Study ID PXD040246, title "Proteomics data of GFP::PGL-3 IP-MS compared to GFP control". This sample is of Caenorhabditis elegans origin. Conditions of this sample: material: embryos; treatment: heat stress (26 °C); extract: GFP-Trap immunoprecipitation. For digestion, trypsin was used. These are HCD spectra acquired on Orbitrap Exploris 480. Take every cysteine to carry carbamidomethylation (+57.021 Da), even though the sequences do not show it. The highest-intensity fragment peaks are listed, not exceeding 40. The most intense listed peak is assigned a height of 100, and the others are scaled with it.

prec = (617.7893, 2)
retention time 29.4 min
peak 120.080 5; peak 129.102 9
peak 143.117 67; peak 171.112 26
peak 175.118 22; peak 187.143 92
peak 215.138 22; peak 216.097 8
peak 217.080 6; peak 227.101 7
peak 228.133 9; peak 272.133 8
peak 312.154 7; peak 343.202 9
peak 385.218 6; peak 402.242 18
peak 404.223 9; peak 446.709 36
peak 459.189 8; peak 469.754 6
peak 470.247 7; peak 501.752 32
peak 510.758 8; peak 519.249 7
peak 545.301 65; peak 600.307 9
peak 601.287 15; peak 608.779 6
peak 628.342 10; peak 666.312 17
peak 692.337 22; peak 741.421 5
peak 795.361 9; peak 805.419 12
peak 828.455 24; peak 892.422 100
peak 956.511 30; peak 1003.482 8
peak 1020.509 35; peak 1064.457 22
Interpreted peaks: 175.118: y1 +R, 404.223: y4 +TAG, 519.249: y5 +D, 666.312: y6 +F, 795.361: y7 +E, 446.709: y8++ +P, 1064.457: y10 +GD, 171.112: b2 +GI, 228.133: b3 +G, 143.117: a2, 608.779: p-H2O++, 217.080: internal-DT, 227.101: internal-PE, 120.080: immonium F
Peptide call: GIGDPEFDTAGR
Confidence in the match: very strong
Alternatives: n/a
Mods: none
Calculated monoisotopic mass: 1233.5626 Da
Precursor mass error: +1.2 ppm
Cleavages seen: 8 of 11
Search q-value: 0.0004
Protein's organism: Caenorhabditis elegans
Order not shown by the fragments: G1-I2, T9-G11